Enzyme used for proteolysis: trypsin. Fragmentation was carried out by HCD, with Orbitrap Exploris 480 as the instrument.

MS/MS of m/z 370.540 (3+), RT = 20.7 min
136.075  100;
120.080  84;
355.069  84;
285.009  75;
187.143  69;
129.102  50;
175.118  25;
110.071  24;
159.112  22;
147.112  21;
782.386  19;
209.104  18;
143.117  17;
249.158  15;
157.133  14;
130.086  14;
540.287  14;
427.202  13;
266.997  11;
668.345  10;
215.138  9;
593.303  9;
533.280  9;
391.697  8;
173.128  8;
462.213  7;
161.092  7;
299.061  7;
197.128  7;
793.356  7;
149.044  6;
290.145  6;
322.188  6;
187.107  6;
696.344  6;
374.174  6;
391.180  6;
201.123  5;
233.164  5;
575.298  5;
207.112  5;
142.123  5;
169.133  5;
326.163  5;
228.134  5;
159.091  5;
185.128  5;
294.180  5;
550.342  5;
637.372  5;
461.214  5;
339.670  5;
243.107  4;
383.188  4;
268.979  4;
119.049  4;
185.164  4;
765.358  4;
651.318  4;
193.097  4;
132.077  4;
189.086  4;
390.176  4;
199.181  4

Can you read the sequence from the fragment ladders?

The 3+ precursor ion, m/z 370.540, has neutral mass 1108.598 Da.

Starting from water plus a proton (19.018), the y series reads from the C-terminus:
y1 175.118: +156.100 = R
y2 290.145: +115.027 = D
y3 427.202: +137.057 = H
y4 540.287: +113.085 = L/I
y5 668.345: +128.058 = Q
y6 782.386: +114.041 = N
Interval from the last y ion to the full peptide (MH+): 327.22 = a gap, left open

Partial sequence: <327.22>NQLHDR. Mass does not tell L from I, so L stands for either.

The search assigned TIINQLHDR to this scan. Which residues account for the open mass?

The gap of 327.22 is TII, calculated 327.216.
Calculated mass 1108.599 Da; observed 1108.598 Da.

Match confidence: 99%
Matched peaks:
- H immonium, 110.071
- y1, 175.118
- a2, 187.143
- b2-H2O, 197.128
- b2, 215.138
- y2, 290.145
- y5-NH3²⁺, 326.163
- y6-NH3²⁺, 383.188
- y6²⁺, 391.697
- y3, 427.202
- y4, 540.287
- y5-NH3, 651.318
- y5, 668.345
- y6-NH3, 765.358
- y6, 782.386